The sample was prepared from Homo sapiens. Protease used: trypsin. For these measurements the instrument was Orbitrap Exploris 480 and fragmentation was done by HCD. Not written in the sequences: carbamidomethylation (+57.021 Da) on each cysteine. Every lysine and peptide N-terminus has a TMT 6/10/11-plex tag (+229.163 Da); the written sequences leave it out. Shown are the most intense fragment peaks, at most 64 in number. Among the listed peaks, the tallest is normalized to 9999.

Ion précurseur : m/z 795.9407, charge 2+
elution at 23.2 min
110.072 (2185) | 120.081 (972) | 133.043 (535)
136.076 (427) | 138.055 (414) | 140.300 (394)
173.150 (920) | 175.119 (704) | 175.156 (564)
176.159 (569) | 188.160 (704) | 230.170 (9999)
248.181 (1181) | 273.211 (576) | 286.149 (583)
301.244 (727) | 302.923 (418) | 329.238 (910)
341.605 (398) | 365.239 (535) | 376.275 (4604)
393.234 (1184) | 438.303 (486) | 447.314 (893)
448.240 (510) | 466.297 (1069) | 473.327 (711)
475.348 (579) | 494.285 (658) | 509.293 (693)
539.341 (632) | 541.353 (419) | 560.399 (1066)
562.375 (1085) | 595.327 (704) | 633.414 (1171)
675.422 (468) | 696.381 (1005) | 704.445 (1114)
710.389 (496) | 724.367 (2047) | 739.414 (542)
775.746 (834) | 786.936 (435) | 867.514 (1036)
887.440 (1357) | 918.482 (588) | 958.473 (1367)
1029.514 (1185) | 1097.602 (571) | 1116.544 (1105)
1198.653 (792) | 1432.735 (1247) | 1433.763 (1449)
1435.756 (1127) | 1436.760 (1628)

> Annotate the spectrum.
376.275 -> y1 +K; 475.348 -> y2 +V; 562.375 -> y3 +S; 633.414 -> y4 +A; 704.445 -> y5 +A; 867.514 -> y6 +Y; 1097.602 -> y8 +TE; 1198.653 -> y9 +T; 393.234 -> b1 +Y; 494.285 -> b2 +T; 595.327 -> b3 +T; 724.367 -> b4 +E; 887.440 -> b5 +Y; 958.473 -> b6 +A; 1029.514 -> b7 +A; 1116.544 -> b8 +S; 365.239 -> a1; 696.381 -> a4; 786.936 -> precursor-H2O²⁺; 136.076 -> imm Y; 230.170 -> cleaved tag

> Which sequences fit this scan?
1. YTTEYAASVK (0.99)

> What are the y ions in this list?
y1, y2, y3, y4, y5, y6, y8 and y9.

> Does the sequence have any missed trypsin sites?
Missed cleavages: none.

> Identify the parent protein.
Immunoglobulin heavy variable 3-72 (IGHV3-72, A0A0B4J1Y9), residues 77 to 86.

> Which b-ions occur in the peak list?
b1, b2, b3, b4, b5, b6, b7 and b8.